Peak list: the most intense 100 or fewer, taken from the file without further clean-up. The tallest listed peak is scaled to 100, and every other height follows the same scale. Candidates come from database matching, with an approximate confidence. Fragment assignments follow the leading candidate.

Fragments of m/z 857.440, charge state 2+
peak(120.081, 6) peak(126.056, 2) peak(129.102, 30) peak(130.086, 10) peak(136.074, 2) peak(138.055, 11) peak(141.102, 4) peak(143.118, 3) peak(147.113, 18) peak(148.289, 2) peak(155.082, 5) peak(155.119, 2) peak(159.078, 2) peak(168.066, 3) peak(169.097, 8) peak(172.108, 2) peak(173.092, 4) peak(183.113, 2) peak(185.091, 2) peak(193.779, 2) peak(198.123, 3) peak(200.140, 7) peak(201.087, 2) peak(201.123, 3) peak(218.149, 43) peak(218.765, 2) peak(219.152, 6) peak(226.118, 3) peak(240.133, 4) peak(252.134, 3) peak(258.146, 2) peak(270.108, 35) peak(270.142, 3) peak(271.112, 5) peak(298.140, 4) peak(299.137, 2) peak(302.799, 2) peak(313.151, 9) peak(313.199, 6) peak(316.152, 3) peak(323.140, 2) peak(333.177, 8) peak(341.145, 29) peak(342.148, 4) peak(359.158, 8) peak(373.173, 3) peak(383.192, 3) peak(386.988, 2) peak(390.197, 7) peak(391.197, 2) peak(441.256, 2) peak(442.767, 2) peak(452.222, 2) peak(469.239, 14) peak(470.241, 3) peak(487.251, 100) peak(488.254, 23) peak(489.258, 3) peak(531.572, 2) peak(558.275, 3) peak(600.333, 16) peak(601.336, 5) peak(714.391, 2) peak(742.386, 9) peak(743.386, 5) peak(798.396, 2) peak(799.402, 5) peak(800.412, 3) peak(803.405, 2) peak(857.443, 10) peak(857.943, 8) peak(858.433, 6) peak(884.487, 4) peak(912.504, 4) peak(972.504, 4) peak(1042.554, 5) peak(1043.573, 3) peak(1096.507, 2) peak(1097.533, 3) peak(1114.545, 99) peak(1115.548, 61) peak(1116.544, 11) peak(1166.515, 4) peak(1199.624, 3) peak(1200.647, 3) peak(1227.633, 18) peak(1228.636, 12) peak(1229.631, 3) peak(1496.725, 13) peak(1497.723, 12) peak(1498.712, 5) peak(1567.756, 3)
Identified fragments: 147.113 (y1 +K), 218.149 (y2 +A), 333.177 (y3 +D), 390.197 (y4 +G), 487.251 (y5 +P), 600.333 (y6 +I), 972.504 (y10), 313.199 (b3 +VGR), 441.256 (b4 +Q), 742.386 (b7 +ATE), 799.402 (b8 +G), 1114.545 (b11 +LSD), 1227.633 (b12 +I), 1496.725 (b15 +PGD), 1567.756 (b16 +A), 130.086 (y1-NH3), 200.140 (y2-H2O), 201.123 (y2-NH3), 316.152 (y3-NH3), 373.173 (y4-NH3), 469.239 (y5-H2O), 1097.533 (b11-NH3), 129.102 (a2), 714.391 (a7), 857.443 (p++), 155.082 (internal PG), 173.092 (internal AT), 240.133 (internal GLS-H2O), 258.146 (internal GLS), 270.108 (internal PGD), 341.145 (internal PGDA), 359.158 (internal ATEG), 383.192 (internal DIPG), 219.152 (y2 iso1), 271.112 (internal PGD iso1), 342.148 (internal PGDA iso1), 391.197 (y4 iso1), 470.241 (y5-H2O iso1), 488.254 (y5 iso1), 489.258 (y5 iso2), 601.336 (y6 iso1), 743.386 (b7 iso1), 800.412 (b8 iso1), 857.943 (p++ iso1), 1115.548 (b11 iso1), 1116.544 (b11 iso2), 1228.636 (b12 iso1), 1229.631 (b12 iso2), 1497.723 (b15 iso1)
Peptide call: VGRQATEGLSDIPGDAK [99%]
Molecular formula: C71H120N22O27; Bonds covered: 10 of 16; Precursor neutral mass: 1712.865 Da; Order not fixed by the main ion series: V1-R3, A5-E7, L9-D11

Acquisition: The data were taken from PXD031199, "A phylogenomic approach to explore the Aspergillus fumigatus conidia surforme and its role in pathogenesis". Sample details: material: conidial surface peptides (trypsin shaving); medium: potato dextrose agar. The protease used was trypsin. The measurements were made on Q Exactive HF.